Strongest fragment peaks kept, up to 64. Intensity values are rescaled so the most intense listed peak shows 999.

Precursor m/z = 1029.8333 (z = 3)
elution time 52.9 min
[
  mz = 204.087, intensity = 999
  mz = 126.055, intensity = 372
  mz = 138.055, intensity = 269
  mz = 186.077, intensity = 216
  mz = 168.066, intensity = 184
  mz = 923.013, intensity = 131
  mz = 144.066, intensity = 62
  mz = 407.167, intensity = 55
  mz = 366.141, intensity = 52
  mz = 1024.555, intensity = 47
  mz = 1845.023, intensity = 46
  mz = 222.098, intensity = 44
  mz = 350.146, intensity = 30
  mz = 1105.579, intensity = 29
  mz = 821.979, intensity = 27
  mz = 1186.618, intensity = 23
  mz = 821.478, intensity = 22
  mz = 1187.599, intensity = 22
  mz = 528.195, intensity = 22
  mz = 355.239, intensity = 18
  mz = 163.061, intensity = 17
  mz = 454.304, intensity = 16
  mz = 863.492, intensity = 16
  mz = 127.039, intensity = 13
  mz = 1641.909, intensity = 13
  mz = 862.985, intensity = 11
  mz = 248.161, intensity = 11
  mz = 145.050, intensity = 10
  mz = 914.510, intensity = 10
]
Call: LLQVVYLHSNNITK with an N-glycan of about 1445 Da, composition not settled, taking the precursor as the M+1 isotope peak 0.90
Peak identities:
oxonium HexNAc fragment: 138.055
oxonium HexNAc fragment: 144.066
oxonium HexNAc-2H2O: 168.066
oxonium HexNAc-H2O: 186.077
oxonium HexNAc: 204.087
y2: 248.161
b3: 355.239
oxonium HexHexNAc: 366.141
b4: 454.304
oxonium Hex2HexNAc: 528.195
Y0++: 821.478
Y0++ iso1: 821.979
Y1++: 923.013
Y2++: 1024.555
Y3++: 1105.579
Y4++: 1186.618
Y0: 1641.909
Y1: 1845.023

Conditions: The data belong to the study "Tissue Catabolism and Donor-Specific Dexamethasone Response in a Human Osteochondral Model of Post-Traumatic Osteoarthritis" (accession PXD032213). Organism: Homo sapiens. Sample details: material: articular cartilage; clinical group: normal (Collins grade 0-1); treatment: no treatment; time: 21 days culture; medium: low-glucose phenol red-free DMEM. Proteins were proteolysed with trypsin. The instrument was Q Exactive HF-X, and the fragmentation method was HCD.